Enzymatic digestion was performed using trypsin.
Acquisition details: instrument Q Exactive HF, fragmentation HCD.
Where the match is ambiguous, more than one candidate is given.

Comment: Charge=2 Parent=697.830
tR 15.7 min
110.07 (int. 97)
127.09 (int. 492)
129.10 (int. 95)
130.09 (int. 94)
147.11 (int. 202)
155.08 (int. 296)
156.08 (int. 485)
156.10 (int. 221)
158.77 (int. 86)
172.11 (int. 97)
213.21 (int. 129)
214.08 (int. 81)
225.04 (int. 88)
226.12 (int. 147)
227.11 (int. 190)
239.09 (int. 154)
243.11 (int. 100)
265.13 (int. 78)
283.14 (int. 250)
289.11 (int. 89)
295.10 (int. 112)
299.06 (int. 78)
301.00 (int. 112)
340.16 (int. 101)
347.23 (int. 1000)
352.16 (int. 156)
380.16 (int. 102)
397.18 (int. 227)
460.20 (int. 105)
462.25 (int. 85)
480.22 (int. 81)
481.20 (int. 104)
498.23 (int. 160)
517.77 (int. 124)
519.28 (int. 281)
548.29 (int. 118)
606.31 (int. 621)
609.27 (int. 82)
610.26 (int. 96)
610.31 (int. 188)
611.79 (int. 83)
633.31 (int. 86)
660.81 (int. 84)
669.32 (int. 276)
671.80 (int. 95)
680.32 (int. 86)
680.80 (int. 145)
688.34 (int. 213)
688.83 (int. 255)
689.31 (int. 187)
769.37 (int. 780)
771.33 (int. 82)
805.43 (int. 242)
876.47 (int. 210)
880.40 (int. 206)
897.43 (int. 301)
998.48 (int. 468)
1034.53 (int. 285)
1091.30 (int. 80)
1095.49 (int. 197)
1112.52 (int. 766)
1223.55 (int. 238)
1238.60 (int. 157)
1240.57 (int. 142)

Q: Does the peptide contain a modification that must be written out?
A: Yes, record lactylation on K11.

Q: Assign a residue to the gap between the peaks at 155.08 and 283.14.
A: That is a gap of 128.06, so it matches glutamine (Q) (residue mass 128.06).

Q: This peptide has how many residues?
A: It contains 12 residues.

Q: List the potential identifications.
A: GPQNTQYSGDK(+72.02)K (probable)

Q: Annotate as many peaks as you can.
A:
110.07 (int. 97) unknown
127.09 (int. 492) a2
129.10 (int. 95) y1-18
130.09 (int. 94) y1-17
147.11 (int. 202) y1
155.08 (int. 296) b2
156.08 (int. 485) unknown
156.10 (int. 221) unknown
158.77 (int. 86) unknown
172.11 (int. 97) unknown
213.21 (int. 129) unknown
214.08 (int. 81) unknown
225.04 (int. 88) unknown
226.12 (int. 147) internal PQ
227.11 (int. 190) unknown
239.09 (int. 154) unknown
243.11 (int. 100) internal QN
265.13 (int. 78) b3-18
283.14 (int. 250) b3
289.11 (int. 89) unknown
295.10 (int. 112) unknown
299.06 (int. 78) unknown
301.00 (int. 112) unknown
340.16 (int. 101) internal PQN
347.23 (int. 1000) y2
352.16 (int. 156) unknown
380.16 (int. 102) b4-17
397.18 (int. 227) b4
460.20 (int. 105) internal SGDK(+72.02)
462.25 (int. 85) y3
480.22 (int. 81) b5-18
481.20 (int. 104) b5-17
498.23 (int. 160) b5
517.77 (int. 124) unknown
519.28 (int. 281) y4
548.29 (int. 118) unknown
606.31 (int. 621) y5
609.27 (int. 82) b6-17
610.26 (int. 96) unknown
610.31 (int. 188) unknown
611.79 (int. 83) y10-18(2+)
633.31 (int. 86) unknown
660.81 (int. 84) y11-17(2+)
669.32 (int. 276) y11(2+)
671.80 (int. 95) unknown
680.32 (int. 86) unknown
680.80 (int. 145) unknown
688.34 (int. 213) unknown
688.83 (int. 255) precursor-18(2+)
689.31 (int. 187) precursor-17(2+)
769.37 (int. 780) y6
771.33 (int. 82) unknown
805.43 (int. 242) unknown
876.47 (int. 210) unknown
880.40 (int. 206) y7-17
897.43 (int. 301) y7
998.48 (int. 468) y8
1034.53 (int. 285) unknown
1091.30 (int. 80) unknown
1095.49 (int. 197) y9-17
1112.52 (int. 766) y9
1223.55 (int. 238) y10-17
1238.60 (int. 157) unknown
1240.57 (int. 142) y10